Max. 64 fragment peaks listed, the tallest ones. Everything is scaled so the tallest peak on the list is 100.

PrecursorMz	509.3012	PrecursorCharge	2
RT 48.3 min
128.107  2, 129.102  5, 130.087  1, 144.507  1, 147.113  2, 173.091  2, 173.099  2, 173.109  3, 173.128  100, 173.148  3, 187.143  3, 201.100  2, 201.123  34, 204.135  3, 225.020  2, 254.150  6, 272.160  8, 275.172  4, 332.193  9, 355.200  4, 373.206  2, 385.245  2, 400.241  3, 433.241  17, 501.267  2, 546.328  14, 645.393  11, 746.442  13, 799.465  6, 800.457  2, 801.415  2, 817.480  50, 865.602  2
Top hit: TVATVITGAGK, 0.99
Elemental formula: C44H80N12O15 | Calculated mass: 1016.5866 Da | Error: +1.2 ppm | Cleavages seen: 9 of 10 | Taxon: Hypsibius exemplaris | Measured neutral mass: 1016.588 Da | Residues whose order the peaks leave open: T1-V2
Annotation: a2 at 173.128, y9 at 817.480, b2 at 201.123, y5 at 433.241, y6 at 546.328, y8 at 746.442, y7 at 645.393, y4 at 332.193, b3 at 272.160, y9-H2O at 799.465, b3-H2O at 254.150, y1-H2O at 129.102, b4-H2O at 355.200, y3 at 275.172, y9-H2O++ at 400.241, y2 at 204.135, y9-NH3 at 800.457, int(ATVI) at 385.245, b4 at 373.206, int(AT) at 173.091, y1 at 147.113, y1-NH3 at 130.087

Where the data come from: The study covers Ramazzottius varieornatus and Hypsibius exemplaris. Proteins were proteolysed with trypsin. Run on Orbitrap Exploris 480, fragmented with HCD.